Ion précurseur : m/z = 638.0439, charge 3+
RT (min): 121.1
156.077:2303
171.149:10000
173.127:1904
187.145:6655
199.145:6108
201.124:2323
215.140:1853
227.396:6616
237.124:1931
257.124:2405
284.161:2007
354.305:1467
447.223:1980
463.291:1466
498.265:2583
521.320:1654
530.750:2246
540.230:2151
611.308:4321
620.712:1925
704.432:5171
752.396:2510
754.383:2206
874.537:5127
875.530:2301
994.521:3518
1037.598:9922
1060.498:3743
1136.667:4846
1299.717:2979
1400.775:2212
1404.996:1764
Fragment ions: a2 at 171.149 | IS-CO internal at 173.127 | LT-CO internal at 187.145 | b2 at 199.145 | IS internal at 201.124 | LT internal at 215.140 | y4 at 463.291 | y7 at 704.432 | y9 at 874.537 | b8 at 875.530 | y10 at 1037.598 | y11 at 1136.667 | y12 at 1299.717 | y13 at 1400.775
Candidate: VVISLTYVYGIGLATSKK
Assignment confidence: 90%
Modified residues: none
Elemental formula: C90H150N20O25
Calculated monoisotopic mass: 1911.1081 Da
Precursor mass error: +0.9 ppm
Share of listed intensity explained: 57%
Bonds covered: 8 of 17
Protein: Small ribosomal subunit protein uS13 (rpsM, Q04ML3)
Location: 15-32
Species: Streptococcus pneumoniae
Neutral mass: 1911.110 Da
Residues whose order the peaks leave open: I3-L5, G10-I11, G12-A14, T15-K18

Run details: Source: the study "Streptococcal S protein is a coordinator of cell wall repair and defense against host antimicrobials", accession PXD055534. Source species: Streptococcus pneumoniae D39. Proteolysis: trypsin. For these measurements the instrument was Orbitrap Exploris 480.